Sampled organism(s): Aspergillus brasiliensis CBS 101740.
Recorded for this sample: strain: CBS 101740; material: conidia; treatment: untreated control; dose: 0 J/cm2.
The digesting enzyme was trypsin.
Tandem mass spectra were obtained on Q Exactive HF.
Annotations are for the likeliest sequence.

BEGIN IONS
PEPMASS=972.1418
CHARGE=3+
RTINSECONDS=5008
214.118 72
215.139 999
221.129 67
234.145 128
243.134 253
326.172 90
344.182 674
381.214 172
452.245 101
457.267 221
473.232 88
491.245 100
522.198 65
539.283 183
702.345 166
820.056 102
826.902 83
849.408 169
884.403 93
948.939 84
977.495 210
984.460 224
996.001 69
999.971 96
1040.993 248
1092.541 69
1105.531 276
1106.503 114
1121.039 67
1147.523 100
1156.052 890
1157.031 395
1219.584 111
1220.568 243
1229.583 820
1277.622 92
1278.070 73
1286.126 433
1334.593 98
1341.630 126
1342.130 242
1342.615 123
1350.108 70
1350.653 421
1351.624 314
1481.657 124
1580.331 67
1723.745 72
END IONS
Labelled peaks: y2 +SK (234.145); y3 +F (381.214); y4 +A (452.245); y5 +S (539.283); y6 +Y (702.345); y7 +F (849.408); y8 +K (977.495); y9 +D (1092.541); y13++ (826.902); y15++ +ED (948.939); y16++ +A (984.460); y17++ +I (1040.993); y18++ +E (1105.531); y19++ +T (1156.052); y20++ +F (1229.583); y21++ +L (1286.126); y22++ +E (1350.653); b2 +TL (215.139); b3 +E (344.182); b4 +L (457.267); y19-NH3++ (1147.523); y20-H2O++ (1220.568); y21-NH3++ (1277.622); y22-H2O++ (1341.630); y22-NH3++ (1342.130); b3-H2O (326.172); int LE (243.134)
Candidate: TLELFTEIAEDREQFDKFYSAFSK
Reliability: firm, 99%
Other candidates: none
Modified residues: none
Formula: C134H196N30O43
Error: -1.3 ppm
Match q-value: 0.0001
Protein match: Histidine kinase/HSP90-like ATPase domain-containing protein (ASPBRDRAFT_131464, A0A1L9UCE4)
Taxon: Aspergillus brasiliensis
Measured neutral mass: 2913.404 Da
Residues whose order the peaks leave open: T1-L2, E10-D11, R12-F15, S23-K24